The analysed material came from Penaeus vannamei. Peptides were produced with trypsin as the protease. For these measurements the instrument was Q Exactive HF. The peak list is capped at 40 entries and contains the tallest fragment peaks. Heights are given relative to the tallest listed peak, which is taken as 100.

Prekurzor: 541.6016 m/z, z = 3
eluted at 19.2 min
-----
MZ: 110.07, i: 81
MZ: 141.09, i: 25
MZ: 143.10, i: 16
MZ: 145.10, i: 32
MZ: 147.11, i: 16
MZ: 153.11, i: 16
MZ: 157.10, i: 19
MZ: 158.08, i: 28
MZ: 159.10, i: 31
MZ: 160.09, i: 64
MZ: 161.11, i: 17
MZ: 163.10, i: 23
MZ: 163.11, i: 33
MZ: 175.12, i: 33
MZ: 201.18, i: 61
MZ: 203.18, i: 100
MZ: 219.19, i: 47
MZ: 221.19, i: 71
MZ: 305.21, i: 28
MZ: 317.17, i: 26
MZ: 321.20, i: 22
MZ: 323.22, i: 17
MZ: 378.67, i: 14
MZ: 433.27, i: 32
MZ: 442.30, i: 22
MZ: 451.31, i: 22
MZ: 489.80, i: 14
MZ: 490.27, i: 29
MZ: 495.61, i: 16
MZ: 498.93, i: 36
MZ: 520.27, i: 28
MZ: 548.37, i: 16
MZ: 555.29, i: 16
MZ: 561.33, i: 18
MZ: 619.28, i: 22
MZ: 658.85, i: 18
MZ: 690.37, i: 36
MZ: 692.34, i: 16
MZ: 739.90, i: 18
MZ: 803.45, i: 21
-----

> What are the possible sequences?
[iTRAQ8plex]-QQELHDM[Oxidation]M[Oxidation]VR
Match confidence: 99%

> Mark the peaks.
110.07 imm(H), 175.12 y1, 305.21 intact tag, 433.27 b1, 520.27 precursor-CH4SO+++, 561.33 b2, 619.28 y5-CH4SO, 690.37 b3, 803.45 b4

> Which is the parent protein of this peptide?
Moesin/ezrin/radixin homolog 1 (C7M84_016573, A0A3R7PAT7), residues 485 to 494.